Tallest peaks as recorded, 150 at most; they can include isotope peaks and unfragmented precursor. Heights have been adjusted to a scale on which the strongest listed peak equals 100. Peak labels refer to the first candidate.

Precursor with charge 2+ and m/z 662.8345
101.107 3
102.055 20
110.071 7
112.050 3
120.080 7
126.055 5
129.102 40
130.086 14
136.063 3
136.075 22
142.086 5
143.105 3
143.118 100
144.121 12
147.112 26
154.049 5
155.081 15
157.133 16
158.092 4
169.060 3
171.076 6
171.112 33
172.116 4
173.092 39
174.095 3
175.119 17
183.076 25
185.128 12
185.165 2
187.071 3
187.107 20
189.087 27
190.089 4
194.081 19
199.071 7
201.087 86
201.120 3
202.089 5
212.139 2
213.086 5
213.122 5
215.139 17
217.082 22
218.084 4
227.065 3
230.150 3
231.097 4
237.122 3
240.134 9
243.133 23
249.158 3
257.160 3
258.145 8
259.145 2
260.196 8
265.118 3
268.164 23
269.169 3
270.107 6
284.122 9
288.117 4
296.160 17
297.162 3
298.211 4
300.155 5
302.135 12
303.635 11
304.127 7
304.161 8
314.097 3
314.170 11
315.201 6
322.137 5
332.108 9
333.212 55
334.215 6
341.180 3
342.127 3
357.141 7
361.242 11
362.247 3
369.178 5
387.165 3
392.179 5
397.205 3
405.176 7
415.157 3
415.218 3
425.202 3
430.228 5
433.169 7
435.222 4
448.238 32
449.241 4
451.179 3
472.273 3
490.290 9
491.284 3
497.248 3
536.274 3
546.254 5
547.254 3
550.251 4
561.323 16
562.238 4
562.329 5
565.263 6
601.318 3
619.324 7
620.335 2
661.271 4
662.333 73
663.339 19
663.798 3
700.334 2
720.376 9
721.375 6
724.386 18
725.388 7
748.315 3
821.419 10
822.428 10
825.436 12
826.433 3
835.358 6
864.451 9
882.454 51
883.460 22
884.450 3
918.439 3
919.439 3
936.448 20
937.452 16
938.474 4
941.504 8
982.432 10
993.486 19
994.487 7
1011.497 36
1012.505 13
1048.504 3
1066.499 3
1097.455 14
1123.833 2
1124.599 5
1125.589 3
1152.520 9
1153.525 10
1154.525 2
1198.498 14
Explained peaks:
  101.11 immonium K
  102.06 a1
  129.10 y1-H2O
  130.09 y1-NH3
  136.08 immonium Y
  147.11 y1
  173.09 a2
  174.10 a2 13C
  183.08 b2-H2O
  201.09 b2
  202.09 b2 13C
  270.11 internal-EGT-H2O
  288.12 internal-EGT
  296.16 b3-H2O
  297.16 b3-H2O 13C
  300.16 internal-IEG
  304.13 internal-GTY-H2O
  314.17 b3
  315.20 y2-H2O
  322.14 internal-GTY
  333.21 y2
  334.22 y2 13C
  392.18 internal-YID
  415.22 internal-IDK[Carboxymethyl]
  425.20 b4-H2O
  430.23 y3-H2O
  435.22 internal-GTYI
  448.24 y3
  449.24 y3 13C
  451.18 internal-EGTY
  497.25 y8-H2O(2+)
  561.32 y4
  562.33 y4 13C
  724.39 y5
  725.39 y5 13C
  825.44 y6
  826.43 y6 13C
  864.45 y7-H2O
  882.45 y7
  883.46 y7 13C
  993.49 y8-H2O
  994.49 y8-H2O 13C
  1011.50 y8
  1012.51 y8 13C
Best match: EAIEGTYIDK[Carboxymethyl]K
Est. probability: 0.75
Neutral mass: 1323.654 Da

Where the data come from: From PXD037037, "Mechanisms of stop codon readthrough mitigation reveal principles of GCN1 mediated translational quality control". Organisms in this study: Caenorhabditis elegans and Homo sapiens. Peptides were produced with trypsin as the protease. Spectra were acquired by HCD fragmentation; the instrument was Q Exactive HF.